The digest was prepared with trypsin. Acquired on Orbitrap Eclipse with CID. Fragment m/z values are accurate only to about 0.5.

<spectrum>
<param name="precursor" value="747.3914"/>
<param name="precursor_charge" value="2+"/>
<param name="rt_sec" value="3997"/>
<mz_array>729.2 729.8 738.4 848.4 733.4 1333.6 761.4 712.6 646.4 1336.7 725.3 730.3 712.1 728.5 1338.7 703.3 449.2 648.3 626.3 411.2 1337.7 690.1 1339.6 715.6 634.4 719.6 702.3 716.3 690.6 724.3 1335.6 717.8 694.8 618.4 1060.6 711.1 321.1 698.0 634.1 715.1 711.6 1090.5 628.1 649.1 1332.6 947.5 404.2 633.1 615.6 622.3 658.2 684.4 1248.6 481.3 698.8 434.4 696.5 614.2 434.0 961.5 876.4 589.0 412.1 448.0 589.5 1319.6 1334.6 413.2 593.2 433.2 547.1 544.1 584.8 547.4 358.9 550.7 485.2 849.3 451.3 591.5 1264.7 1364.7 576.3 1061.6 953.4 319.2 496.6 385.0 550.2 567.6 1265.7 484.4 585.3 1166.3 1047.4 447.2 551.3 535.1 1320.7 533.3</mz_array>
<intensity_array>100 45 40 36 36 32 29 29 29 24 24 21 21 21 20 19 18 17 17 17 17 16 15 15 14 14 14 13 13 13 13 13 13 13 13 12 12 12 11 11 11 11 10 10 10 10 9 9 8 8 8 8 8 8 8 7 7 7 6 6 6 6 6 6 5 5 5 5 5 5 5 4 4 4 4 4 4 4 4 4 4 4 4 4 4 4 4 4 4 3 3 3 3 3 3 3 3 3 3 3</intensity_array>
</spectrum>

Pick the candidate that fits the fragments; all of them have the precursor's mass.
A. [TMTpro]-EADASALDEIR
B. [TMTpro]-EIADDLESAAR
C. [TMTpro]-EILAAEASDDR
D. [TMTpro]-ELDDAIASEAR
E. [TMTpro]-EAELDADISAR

[TMTpro]-EIADDLESAAR, candidate B. Count the b and y ions that match: 6 for A, 16 for B, 5 for C, 12 for D and 5 for E.

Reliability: 0.99
Ion assignments: 404.2: y4 | 434.4: b1 | 533.3: y5 | 547.4: b2 | 618.4: b3 | 646.4: y6 | 715.6: b4-H2O | 733.4: b4 | 738.4: p-H2O(2+) | 761.4: y7 | 848.4: b5 | 849.3: b5+i | 876.4: y8 | 947.5: y9 | 961.5: b6 | 1060.6: y10 | 1061.6: y10+i | 1090.5: b7 | 1248.6: b9 | 1319.6: b10 | 1320.7: b10+i